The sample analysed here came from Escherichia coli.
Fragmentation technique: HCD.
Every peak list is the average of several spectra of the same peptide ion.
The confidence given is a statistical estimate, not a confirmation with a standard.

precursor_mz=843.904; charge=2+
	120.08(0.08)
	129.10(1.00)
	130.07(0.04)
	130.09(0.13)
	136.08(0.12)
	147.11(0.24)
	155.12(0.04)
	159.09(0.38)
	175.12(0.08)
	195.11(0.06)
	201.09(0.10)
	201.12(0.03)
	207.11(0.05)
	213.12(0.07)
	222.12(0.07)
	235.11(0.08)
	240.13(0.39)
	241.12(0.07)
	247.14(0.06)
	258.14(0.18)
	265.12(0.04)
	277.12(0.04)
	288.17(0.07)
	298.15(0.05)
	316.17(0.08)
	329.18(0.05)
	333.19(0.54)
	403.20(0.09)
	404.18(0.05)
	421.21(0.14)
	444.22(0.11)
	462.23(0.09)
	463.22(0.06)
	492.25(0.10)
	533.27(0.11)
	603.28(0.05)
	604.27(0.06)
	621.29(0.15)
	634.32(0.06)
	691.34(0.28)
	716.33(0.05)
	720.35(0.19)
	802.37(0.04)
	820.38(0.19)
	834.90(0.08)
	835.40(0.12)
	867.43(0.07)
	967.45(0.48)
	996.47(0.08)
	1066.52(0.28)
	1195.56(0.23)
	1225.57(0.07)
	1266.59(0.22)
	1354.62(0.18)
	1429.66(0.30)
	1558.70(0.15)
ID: KEYAEVFEGTAEWK (99%)
Molecular formula: C78H111N17O25
Bond coverage: 13 of 13
Fragment ions:
imm F: 120.08
y1-H2O: 129.10
y1-NH3: 130.09
imm Y: 136.08
y1: 147.11
imm W: 159.09
internal AE: 201.09
internal YA-CO: 207.11
internal YA: 235.11
b2-H2O: 240.13
b2-NH3: 241.12
internal VF: 247.14
b2: 258.14
internal FE: 277.12
y2-NH3: 316.17
y2: 333.19
b3-H2O: 403.20
b3-NH3: 404.18
b3: 421.21
y3-H2O: 444.22
y3: 462.23
internal YAEV: 463.22
b4: 492.25
y4: 533.27
b5-H2O: 603.28
b5: 621.29
y5: 634.32
y6: 691.34
b6: 720.35
y7-H2O: 802.37
y7: 820.38
prec-H2O++: 834.90
prec-NH3++: 835.40
b7: 867.43
y8: 967.45
b8: 996.47
y9: 1066.52
y10: 1195.56
b11: 1225.57
y11: 1266.59
b12: 1354.62
y12: 1429.66
y13: 1558.70